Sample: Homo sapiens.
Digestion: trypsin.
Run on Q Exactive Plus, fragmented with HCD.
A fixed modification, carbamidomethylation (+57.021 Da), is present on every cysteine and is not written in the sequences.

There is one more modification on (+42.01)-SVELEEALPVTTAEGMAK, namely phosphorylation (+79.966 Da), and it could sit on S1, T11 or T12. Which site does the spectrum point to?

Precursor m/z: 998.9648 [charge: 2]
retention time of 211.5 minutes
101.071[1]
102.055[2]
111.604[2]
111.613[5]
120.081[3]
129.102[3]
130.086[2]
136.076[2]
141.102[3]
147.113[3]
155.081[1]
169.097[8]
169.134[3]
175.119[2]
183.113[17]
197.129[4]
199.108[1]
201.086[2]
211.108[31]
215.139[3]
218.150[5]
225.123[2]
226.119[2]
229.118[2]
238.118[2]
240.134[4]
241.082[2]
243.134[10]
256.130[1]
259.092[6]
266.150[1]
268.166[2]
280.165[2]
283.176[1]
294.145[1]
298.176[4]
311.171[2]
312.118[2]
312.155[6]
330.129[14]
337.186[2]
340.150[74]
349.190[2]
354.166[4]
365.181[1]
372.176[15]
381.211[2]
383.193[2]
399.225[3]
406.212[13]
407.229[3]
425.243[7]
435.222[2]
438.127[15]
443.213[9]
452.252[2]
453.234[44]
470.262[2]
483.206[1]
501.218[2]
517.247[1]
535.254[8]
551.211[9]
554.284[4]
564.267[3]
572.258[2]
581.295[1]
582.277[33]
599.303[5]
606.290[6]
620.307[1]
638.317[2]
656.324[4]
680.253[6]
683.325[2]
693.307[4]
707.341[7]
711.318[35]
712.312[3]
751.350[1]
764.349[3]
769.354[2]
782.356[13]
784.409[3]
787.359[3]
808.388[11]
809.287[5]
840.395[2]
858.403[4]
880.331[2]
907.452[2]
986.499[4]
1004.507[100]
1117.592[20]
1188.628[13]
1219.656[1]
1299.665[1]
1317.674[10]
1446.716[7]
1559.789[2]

A modification at S1 accounts for b3 at 438.127, y10 at 1004.507 and y11 at 1117.592, whereas one at T11 does not. The signal assigned to b3 at 438.127, y10 at 1004.507 and y11 at 1117.592 is compatible with S1 and not with T12. Position of the modification: S1. Written out: (+42.01)-S(+79.97)VELEEALPVTTAEGMAK.

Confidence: very strong, 99%
Peak assignments:
- E immonium, 102.06
- y1-H2O, 129.10
- y1-NH3, 130.09
- y1, 147.11
- PV-CO internal, 169.13
- PV internal, 197.13
- EA internal, 201.09
- b2-H3PO4, 211.11
- EL-CO internal, 215.14
- y2, 218.15
- EL-H2O internal, 225.12
- VE internal, 229.12
- EE-H2O internal, 241.08
- EL internal, 243.13
- EE internal, 259.09
- PVT-H2O internal, 280.17
- PVT internal, 298.18
- EEA-H2O internal, 312.12
- EEA internal, 330.13
- b3-H3PO4, 340.15
- y3, 349.19
- ELE-H2O internal, 354.17
- ELE internal, 372.18
- PVTT internal, 399.23
- y4, 406.21
- b3, 438.13
- LEEA internal, 443.21
- b4-H3PO4, 453.23
- PVTTA internal, 470.26
- ELEE internal, 501.22
- y5-H2O, 517.25
- y5, 535.25
- b4, 551.21
- b5-H3PO4, 582.28
- PVTTAE internal, 599.30
- y6, 606.29
- b5, 680.25
- y7, 707.34
- b6-H3PO4, 711.32
- b7-H3PO4, 782.36
- y8, 808.39
- b7, 880.33
- y9, 907.45
- y10-H2O, 986.50
- y10, 1004.51
- y11, 1117.59
- y12, 1188.63
- y13-H2O, 1299.67
- y13, 1317.67
- y14, 1446.72
- y15, 1559.79